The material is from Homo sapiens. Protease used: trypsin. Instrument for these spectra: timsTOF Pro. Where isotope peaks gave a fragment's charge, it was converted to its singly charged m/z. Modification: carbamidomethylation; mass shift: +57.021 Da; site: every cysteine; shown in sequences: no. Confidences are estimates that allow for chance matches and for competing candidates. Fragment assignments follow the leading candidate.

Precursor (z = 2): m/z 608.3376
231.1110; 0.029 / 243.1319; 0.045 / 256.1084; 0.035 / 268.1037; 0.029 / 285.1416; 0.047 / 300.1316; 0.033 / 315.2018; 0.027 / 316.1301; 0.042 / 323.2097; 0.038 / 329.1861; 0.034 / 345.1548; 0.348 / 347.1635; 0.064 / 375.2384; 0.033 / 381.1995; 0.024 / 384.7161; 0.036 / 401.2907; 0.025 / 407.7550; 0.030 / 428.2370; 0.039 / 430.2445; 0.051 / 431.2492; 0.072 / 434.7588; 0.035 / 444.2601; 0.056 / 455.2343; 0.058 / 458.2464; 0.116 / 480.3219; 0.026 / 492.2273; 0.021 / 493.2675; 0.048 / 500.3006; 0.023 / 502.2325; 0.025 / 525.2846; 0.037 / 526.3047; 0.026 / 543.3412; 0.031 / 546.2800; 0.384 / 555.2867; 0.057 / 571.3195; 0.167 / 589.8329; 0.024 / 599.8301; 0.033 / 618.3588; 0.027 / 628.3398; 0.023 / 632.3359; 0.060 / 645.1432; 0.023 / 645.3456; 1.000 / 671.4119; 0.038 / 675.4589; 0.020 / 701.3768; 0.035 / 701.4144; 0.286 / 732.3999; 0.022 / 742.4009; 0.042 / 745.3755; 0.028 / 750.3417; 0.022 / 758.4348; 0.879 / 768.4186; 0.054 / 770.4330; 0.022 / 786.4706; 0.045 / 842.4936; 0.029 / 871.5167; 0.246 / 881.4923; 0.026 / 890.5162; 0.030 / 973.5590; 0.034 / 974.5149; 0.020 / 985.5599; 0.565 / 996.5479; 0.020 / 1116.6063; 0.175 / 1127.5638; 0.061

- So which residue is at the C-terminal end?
  The residue is arginine (R).

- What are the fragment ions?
  645.3456 y5, 758.4348 y6, 985.5599 y8, 546.2800 y4, 345.1548 b3, 871.5167 y7, 1116.6063 y9, 571.3195 b5, 458.2464 b4, 599.8301 p-NH3^2, 381.1995 y3-H2O

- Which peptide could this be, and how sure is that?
  VMNLIVFHSR
P(correct): 99%
Runners-up: none